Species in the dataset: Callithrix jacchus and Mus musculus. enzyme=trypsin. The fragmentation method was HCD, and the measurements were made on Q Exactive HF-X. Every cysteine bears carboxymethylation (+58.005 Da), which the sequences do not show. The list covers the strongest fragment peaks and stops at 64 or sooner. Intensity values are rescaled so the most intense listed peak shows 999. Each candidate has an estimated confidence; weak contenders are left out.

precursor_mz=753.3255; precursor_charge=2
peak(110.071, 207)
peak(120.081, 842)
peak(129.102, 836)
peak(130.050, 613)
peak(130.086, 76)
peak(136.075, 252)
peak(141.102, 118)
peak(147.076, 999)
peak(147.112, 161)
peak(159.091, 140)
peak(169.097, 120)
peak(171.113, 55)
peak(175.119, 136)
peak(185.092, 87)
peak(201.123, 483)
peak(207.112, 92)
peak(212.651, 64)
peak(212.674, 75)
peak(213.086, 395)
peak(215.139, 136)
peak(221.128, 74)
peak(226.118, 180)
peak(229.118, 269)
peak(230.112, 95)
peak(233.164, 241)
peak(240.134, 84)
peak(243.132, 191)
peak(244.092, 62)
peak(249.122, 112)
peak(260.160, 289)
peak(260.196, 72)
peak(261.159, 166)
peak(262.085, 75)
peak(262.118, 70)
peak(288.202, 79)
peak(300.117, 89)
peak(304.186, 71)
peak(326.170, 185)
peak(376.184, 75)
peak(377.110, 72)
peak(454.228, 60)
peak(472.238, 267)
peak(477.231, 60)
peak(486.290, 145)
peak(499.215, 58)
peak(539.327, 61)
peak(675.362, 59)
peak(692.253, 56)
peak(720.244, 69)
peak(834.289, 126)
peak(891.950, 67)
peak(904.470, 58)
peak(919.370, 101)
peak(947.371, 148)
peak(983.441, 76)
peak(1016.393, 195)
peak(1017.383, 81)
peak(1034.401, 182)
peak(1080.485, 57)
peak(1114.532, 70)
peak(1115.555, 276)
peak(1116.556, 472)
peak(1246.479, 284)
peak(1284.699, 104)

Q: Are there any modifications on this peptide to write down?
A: No.

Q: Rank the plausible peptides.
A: IFCCHGGLSPDLQ, very strong

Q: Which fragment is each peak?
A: y1 = 147.08 | y2 = 260.16 | y4 = 472.24 | b2 = 261.16 | b5 = 720.24 | b7 = 834.29 | b8 = 947.37 | b9 = 1034.40 | b11 = 1246.48 | y1-NH3 = 130.05 | y2-NH3 = 243.13 | y4-H2O = 454.23 | b9-H2O = 1016.39 | a2 = 233.16 | a5 = 692.25 | internal-GL = 171.11 | internal-SP = 185.09 | internal-LS = 201.12 | internal-PD = 213.09 | internal-DL = 229.12 | internal-SPD = 300.12 | internal-PDL = 326.17 | immonium H = 110.07 | immonium F = 120.08

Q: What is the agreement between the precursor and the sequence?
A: The m/z calculates to 753.3236, so the error is +2.5 ppm.

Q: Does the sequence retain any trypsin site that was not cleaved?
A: Missed sites: 0.

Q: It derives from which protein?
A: Serine/threonine-protein phosphatase PP1-alpha catalytic subunit (Ppp1ca, P62137, Mus musculus), residues 169 to 181 (not unique: other genes encoding it, 11).

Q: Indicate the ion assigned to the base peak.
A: The peak at m/z 147.076 belongs to y1, i.e. the last residue (Q), charge 1+.